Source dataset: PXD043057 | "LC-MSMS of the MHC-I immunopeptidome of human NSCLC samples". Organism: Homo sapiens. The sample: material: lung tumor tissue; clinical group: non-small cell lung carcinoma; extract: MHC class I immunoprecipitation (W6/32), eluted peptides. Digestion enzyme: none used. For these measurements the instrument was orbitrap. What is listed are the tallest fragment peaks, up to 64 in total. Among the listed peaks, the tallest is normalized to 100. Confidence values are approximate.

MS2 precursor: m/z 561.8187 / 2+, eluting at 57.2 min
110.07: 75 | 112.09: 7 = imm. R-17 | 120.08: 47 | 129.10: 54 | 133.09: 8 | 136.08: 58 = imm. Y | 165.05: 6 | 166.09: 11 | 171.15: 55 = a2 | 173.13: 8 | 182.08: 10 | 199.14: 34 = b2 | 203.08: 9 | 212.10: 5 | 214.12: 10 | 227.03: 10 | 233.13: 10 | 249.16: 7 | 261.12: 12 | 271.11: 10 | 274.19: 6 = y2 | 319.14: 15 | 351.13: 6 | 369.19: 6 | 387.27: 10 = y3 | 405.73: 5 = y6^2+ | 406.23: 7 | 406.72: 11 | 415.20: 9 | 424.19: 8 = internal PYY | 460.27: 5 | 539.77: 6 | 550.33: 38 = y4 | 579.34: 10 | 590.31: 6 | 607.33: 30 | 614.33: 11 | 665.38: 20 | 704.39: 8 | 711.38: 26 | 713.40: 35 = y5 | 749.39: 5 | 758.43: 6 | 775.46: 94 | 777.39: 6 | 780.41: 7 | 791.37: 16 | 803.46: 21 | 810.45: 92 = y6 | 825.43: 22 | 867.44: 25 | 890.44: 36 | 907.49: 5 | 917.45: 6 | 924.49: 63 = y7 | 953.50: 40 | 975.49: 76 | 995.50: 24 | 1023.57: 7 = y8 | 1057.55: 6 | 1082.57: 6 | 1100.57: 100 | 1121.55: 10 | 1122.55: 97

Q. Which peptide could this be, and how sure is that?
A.
#1 VVNPYYLRV, probability 99%